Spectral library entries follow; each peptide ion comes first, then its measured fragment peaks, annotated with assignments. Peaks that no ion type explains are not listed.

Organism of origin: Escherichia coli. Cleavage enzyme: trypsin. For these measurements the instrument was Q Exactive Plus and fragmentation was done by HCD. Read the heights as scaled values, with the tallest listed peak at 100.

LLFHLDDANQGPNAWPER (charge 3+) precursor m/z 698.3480
101.071: 26 = imm(Q), 110.072: 22 = imm(H), 120.081: 57 = imm(F), 159.092: 100 = imm(W), 175.119: 43 = y1, 199.181: 11 = a2, 401.214: 56 = y3, 587.292: 28 = y4, 658.329: 17 = y5, 772.365: 11 = y6,
854.428: 9 = b7, 869.422: 37 = y7, 925.484: 13 = b8, 926.450: 36 = y8
Reliability: confident

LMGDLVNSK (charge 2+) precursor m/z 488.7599
72.081: 31 = imm(V), 84.081: 17 = imm(K-NH3), 86.097: 100 = imm(L/I), 104.053: 8 = imm(M), 129.102: 40 = y1-H2O, 130.086: 7 = y1-NH3, 147.113: 17 = y1, 217.137: 55 = a2, 245.132: 10 = b2, 286.141: 3 = internal GDL,
331.162: 2 = y3-NH3, 348.189: 10 = y3, 447.252: 6 = y4, 479.752: 8 = parent-H2O++, 560.338: 8 = y5, 675.370: 3 = y6, 732.389: 34 = y7, 863.425: 2 = y8
Reliability: confident

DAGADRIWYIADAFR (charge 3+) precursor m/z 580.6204
120.081: 52 = imm(F), 136.076: 99 = imm(Y), 157.133: 19 = internal IA-CO, 158.092: 5 = y1-NH3, 159.076: 96 = a2, 159.091: 44 = imm(W), 175.119: 30 = y1, 185.128: 13 = internal IA, 187.071: 37 = b2, 244.093: 15 = b3,
258.109: 10 = internal ADA, 305.161: 4 = y2-NH3, 393.224: 53 = y3, 508.251: 44 = y4, 524.750: 4 = b9++, 586.257: 5 = b6, 655.855: 12 = y10++, 692.373: 46 = y6, 699.345: 25 = b7, 713.371: 13 = y11++,
748.889: 5 = y12++, 777.397: 100 = y13++, 855.437: 22 = y7, 857.431: 9 = a8, 885.420: 26 = b8, 1020.492: 4 = a9, 1041.528: 5 = y8, 1048.483: 38 = b9, 1161.563: 12 = b10
Reliability: confident